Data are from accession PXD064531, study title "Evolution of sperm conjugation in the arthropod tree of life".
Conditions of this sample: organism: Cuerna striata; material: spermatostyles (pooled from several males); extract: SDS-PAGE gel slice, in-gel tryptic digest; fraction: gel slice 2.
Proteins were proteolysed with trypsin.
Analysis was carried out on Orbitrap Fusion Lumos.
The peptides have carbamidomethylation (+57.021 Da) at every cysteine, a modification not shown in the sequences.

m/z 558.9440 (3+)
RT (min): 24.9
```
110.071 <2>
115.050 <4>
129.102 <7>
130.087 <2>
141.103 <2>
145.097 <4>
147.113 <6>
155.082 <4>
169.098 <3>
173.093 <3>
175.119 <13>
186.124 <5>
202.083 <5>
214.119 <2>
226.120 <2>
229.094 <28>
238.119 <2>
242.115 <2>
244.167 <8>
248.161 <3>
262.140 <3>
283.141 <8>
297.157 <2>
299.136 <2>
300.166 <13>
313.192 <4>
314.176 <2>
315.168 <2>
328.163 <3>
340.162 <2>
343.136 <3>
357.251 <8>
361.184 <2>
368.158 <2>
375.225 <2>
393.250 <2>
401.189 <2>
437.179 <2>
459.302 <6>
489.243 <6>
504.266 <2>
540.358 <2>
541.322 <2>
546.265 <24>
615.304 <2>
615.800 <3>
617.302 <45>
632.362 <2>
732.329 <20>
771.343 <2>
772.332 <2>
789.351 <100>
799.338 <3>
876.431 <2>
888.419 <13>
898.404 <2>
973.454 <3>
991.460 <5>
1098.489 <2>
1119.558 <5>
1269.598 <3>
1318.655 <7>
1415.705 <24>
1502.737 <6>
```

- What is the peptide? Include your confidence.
  ATSPAQKDEDKELDK 99%

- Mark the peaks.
  y12 1415.71 | y11 1318.66 | y1-H2O 129.10 | y1 147.11 | y13 1502.74 | y8 991.46 | y9 1119.56 | b2-H2O 155.08 | a2 145.10 | y10-NH3^2+ 615.80 | y2 262.14 | b2 173.09 | y8-H2O 973.45 | y3 375.23 | y1-NH3 130.09 | y5 632.36 | b3-H2O 242.12 | y7 876.43 | y10-H2O^2+ 615.30 | y4 504.27
Likely co-fragmented peptide: GGNVGDAGGAADR (2+, m/z 558.75): b2 115.05 | y1 175.12 | b3 229.09 | b4 328.16 | y3 361.18 | y5 489.24 | y6 546.27 | y7 617.30 | y8 732.33 | y9 789.35 | y10 888.42